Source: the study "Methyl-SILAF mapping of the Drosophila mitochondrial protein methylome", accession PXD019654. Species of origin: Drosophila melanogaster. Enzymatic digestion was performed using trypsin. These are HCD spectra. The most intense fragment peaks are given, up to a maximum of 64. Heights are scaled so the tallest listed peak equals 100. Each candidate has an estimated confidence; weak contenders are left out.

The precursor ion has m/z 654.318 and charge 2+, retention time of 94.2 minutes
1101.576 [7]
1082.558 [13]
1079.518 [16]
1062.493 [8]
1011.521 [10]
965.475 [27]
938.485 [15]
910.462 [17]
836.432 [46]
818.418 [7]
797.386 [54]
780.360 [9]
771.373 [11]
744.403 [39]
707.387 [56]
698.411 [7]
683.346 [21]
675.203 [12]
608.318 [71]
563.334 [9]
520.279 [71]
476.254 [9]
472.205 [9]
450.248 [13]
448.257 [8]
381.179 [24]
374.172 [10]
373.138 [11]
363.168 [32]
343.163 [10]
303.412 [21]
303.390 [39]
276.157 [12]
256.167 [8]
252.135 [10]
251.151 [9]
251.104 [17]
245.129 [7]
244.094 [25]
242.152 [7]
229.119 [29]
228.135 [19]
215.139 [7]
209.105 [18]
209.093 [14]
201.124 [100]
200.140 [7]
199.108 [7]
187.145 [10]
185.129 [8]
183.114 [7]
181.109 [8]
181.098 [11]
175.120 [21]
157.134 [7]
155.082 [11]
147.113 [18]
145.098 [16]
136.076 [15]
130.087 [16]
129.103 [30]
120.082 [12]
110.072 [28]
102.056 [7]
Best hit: DLNEEVSAFQR
How sure: 99%
Close rivals: none in contention
Mods: none
Elemental formula: C55H86N16O21
Calculated mass: 1306.6153 Da
Intensity explained: 36%
Organism: Drosophila melanogaster
Order not shown by the fragments: D1-L2, S7-A8, F9-Q10
Annotation: 175.120 (y1) | 450.248 (y3) | 608.318 (y5) | 707.387 (y6) | 836.432 (y7) | 965.475 (y8) | 1079.518 (y9) | 229.119 (b2) | 343.163 (b3) | 472.205 (b4) | 818.418 (y7-H2O) | 1062.493 (y9-NH3) | 201.124 (a2) | 373.138 (int NEE) | 102.056 (imm E) | 120.082 (imm F)